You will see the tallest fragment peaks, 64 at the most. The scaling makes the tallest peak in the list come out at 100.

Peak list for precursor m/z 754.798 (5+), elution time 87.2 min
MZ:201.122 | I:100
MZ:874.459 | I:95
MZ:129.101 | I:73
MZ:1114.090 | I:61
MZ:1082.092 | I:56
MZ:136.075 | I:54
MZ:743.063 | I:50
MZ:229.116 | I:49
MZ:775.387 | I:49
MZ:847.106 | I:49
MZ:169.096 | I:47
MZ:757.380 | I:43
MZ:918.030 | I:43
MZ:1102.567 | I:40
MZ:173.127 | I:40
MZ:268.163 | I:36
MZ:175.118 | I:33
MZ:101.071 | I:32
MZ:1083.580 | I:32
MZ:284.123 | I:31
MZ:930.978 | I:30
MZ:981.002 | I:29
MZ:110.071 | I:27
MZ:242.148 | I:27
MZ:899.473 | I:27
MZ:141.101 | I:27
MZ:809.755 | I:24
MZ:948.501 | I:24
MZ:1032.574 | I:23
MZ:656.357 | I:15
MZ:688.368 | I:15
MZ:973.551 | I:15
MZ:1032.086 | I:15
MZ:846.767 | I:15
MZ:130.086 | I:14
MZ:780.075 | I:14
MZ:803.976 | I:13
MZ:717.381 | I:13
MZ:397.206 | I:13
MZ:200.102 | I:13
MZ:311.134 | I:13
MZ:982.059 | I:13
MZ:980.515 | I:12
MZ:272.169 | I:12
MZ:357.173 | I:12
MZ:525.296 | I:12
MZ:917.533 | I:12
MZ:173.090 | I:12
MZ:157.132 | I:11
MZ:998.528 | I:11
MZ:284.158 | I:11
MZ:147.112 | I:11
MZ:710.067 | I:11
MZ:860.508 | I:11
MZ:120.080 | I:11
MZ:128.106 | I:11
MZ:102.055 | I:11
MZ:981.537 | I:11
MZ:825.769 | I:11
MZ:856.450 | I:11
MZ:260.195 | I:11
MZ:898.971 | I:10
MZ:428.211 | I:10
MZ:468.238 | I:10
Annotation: 175.118 y1, 717.381 y6, 930.978 y15++, 980.515 y16++, 1114.090 y19++, 743.063 y19+++, 809.755 y21+++, 525.296 b5, 688.368 b6, 775.387 b7, 874.459 b8, 1102.567 b10, 856.450 b16++, 1082.092 y19-CH4SO++, 169.096 b3-H2O++, 757.380 b7-H2O, 268.163 int(PAV), 284.123 int(PEG), 357.173 int(DLQ), 397.206 int(PEGI), 428.211 int(DLQA), 101.071 immonium Q, 102.055 immonium E, 136.075 immonium Y
First choice: KPEGIYSVIDLQAEPAVVKELDRQM[Oxidation]NLNESVLR
Conf.: 0.90
Close rivals: none close
Modified residues: oxidation on M25 | Theoretical neutral mass: 3768.9720 Da | Matched intensity: 47% | Precursor neutral mass: 3768.954 Da | Residues whose order the peaks leave open: K1-I5, I9-D10, L11-Q12, A13-E14, P15-A16, K19-L27, N28-L32

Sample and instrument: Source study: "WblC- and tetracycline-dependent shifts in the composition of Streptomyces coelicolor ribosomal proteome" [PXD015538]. The sample is from Streptomyces coelicolor A3(2). The sample: strain: A3(2); material: 70S ribosome fraction; genotype: wblC deletion mutant; treatment: tetracycline; dose: 0.25 µg/ml; time: 2 h. Digestion enzyme: trypsin. Mass spectrometer Q Exactive, fragmentation HCD.